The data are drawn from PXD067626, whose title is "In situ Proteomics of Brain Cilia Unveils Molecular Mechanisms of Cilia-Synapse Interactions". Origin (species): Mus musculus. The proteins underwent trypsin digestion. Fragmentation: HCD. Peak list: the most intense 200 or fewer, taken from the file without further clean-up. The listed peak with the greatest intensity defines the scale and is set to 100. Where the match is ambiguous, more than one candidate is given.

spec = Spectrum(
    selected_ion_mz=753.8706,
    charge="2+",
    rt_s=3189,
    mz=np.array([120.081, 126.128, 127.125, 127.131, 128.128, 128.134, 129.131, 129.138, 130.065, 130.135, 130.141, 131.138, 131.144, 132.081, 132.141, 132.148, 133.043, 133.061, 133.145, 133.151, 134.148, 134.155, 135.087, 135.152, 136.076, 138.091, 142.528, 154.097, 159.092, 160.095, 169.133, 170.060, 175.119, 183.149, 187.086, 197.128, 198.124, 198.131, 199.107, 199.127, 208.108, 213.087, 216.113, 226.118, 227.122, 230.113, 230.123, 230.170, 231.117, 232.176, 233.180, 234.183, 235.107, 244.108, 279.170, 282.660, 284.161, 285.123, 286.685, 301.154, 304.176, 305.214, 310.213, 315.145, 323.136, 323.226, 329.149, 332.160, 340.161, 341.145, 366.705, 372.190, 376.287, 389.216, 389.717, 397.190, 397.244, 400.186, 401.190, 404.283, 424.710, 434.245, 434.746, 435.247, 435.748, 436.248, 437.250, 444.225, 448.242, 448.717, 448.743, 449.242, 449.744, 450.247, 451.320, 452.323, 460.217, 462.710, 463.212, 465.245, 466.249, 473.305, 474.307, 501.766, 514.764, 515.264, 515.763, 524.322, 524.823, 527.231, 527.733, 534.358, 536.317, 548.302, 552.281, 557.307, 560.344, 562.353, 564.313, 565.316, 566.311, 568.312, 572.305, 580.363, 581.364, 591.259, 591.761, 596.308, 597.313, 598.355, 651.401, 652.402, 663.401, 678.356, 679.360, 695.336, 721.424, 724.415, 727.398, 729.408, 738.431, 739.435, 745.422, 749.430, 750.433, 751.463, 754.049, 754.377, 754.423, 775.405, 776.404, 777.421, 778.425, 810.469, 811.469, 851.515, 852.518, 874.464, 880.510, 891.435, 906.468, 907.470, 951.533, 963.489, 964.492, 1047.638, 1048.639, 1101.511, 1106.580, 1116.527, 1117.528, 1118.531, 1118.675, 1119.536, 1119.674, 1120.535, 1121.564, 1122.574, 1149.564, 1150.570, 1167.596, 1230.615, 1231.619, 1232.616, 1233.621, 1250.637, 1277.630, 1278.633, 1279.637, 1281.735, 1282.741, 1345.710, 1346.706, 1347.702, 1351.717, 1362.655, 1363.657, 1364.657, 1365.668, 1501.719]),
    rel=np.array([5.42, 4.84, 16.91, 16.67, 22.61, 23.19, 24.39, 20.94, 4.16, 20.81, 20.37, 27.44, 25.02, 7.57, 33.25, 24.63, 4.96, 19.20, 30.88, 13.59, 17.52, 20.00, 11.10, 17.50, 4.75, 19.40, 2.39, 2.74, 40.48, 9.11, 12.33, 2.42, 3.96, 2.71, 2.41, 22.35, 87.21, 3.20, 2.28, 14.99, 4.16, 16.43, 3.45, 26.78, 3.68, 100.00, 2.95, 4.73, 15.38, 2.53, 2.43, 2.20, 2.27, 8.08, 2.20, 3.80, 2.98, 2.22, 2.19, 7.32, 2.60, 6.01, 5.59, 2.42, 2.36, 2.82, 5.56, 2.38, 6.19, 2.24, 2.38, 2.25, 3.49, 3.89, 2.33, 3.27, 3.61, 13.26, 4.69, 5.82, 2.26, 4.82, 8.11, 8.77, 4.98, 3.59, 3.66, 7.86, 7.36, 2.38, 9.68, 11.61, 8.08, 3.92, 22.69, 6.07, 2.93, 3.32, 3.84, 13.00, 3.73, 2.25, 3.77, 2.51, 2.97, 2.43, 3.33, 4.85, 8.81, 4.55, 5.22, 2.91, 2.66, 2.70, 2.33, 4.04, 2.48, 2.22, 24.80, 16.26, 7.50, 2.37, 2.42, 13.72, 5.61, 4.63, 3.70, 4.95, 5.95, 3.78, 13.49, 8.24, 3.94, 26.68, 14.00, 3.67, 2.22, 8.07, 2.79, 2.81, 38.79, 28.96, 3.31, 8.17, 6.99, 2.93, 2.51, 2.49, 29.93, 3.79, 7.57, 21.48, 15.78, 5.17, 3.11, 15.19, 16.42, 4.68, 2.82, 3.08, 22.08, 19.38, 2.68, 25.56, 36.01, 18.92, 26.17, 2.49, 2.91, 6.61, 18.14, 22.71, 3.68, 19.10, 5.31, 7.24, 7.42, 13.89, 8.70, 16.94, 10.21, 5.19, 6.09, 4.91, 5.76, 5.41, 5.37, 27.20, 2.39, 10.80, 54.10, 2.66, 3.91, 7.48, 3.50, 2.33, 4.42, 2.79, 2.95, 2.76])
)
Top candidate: (tmtpro)-C(cam)VNVEGWQPN
Conf.: 99%
Modifications: a TMTpro tag on the N-terminus and carbamidomethylation on C1; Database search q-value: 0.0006; Source protein: Putative adenosylhomocysteinase 3 (Ahcyl2, Q68FL4); Protein's organism: Mus musculus; Precursor neutral mass: 1505.727 Da; Stretches of unproven order: P9-N10
Assignments: 230.113 y2+, 159.092 imm W, 132.141 reporter ion, 133.145 reporter ion, 131.138 reporter ion, 678.356 b3+, 963.489 b6+, 131.144 reporter ion, 564.313 b2+, 132.148 reporter ion, 129.131 reporter ion, 128.134 reporter ion, 128.128 reporter ion, 906.468 b5+, 777.421 b4+, 129.138 reporter ion, 130.135 reporter ion, 130.141 reporter ion, 134.155 reporter ion, 907.470 b5+ iso1, 134.148 reporter ion, 135.152 reporter ion, 127.125 reporter ion, 127.131 reporter ion, 213.087 y2-NH3+, 565.316 b2+ iso1, 778.425 b4+ iso1, 231.117 y2+ iso1, 679.360 b3+ iso1, 133.151 reporter ion, 465.245 b1+, 160.095 imm W iso1, 1149.564 b7+, 749.430 a4+, 750.433 a4+ iso1, 340.161 y3-H2O+, 305.214 tag ion, 1277.630 b8+, 133.043 imm C(cam), 126.128 reporter ion, 466.249 b1+ iso1, 437.250 a1+, 536.317 a2+, 341.145 y3-NH3+